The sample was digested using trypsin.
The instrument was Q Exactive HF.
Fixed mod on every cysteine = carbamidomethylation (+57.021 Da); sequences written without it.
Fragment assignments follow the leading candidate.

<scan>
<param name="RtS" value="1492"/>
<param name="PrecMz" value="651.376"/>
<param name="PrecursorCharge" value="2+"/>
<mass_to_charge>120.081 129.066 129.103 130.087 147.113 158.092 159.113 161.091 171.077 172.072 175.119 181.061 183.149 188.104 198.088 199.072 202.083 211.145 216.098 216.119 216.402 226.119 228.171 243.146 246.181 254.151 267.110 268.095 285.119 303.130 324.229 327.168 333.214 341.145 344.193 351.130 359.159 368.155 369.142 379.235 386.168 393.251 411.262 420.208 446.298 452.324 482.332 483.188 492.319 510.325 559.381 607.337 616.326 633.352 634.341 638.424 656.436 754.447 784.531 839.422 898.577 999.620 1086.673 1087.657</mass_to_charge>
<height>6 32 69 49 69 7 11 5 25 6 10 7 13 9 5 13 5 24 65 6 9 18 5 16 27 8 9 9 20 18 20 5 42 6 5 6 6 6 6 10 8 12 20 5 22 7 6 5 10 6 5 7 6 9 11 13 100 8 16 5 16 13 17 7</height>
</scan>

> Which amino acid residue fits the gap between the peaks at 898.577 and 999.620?
The gap comes to 101.043. The residue that fits is threonine (T), residue mass 101.048.

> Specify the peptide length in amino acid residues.
Residues: 12.

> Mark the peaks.
147.113 (y1 +K) | 246.181 (y2 +V) | 333.214 (y3 +S) | 446.298 (y4 +L) | 559.381 (y5 +L) | 656.436 (y6 +P) | 784.531 (y7 +K) | 898.577 (y8 +N) | 999.620 (y9 +T) | 216.098 (b2 +TN) | 303.130 (b3 +S) | 129.103 (y1-H2O) | 130.087 (y1-NH3) | 228.171 (y2-H2O) | 638.424 (y6-H2O) | 198.088 (b2-H2O) | 199.072 (b2-NH3) | 285.119 (b3-H2O) | 386.168 (b4-H2O) | 839.422 (b8-NH3) | 188.104 (a2) | 183.149 (internal PL-CO) | 202.083 (internal NS) | 211.145 (internal PL) | 243.146 (internal NK) | 324.229 (internal PLL) | 344.193 (internal TNK) | 411.262 (internal PLLS) | 452.324 (internal KPLL) | 510.325 (internal PLLSV)

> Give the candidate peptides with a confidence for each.
TNSTNKPLLSVK, probability 99%

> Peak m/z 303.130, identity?
The identity of the m/z 303.130 peak is b3: the first 3 residues (TNS), charge 1+.